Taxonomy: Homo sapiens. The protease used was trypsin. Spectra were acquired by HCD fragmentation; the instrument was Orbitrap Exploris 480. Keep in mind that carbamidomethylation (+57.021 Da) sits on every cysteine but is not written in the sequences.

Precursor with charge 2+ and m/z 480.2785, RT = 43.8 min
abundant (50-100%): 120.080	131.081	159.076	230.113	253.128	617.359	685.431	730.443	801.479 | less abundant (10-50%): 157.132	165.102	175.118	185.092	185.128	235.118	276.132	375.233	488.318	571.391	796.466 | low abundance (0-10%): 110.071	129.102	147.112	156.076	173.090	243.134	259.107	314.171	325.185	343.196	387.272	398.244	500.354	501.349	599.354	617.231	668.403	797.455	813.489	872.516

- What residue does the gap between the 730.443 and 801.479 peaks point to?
  The gap equals 71.036 and corresponds to alanine (A), which has a residue mass of 71.037.

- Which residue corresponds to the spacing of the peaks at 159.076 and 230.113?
  The gap equals 71.037 and corresponds to alanine (A), which has a residue mass of 71.037.

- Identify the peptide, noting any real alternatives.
  SAALEISLR (high, 99%)

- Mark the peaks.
  m/z 175.118: y1
m/z 375.233: y3
m/z 488.318: y4
m/z 617.359: y5
m/z 730.443: y6
m/z 801.479: y7
m/z 872.516: y8
m/z 159.076: b2
m/z 230.113: b3
m/z 343.196: b4
m/z 599.354: y5-H2O
m/z 325.185: b4-H2O
m/z 131.081: a2
m/z 157.132: internal AL-CO
m/z 185.128: internal AL
m/z 243.134: internal LE
m/z 314.171: internal ALE

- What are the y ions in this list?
  y1, y3, y4, y5, y6, y7 and y8.

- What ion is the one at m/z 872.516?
  Peak m/z 872.516 -> y8: the last 8 residues (AALEISLR), charge 1+.

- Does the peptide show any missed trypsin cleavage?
  Missed sites: 0.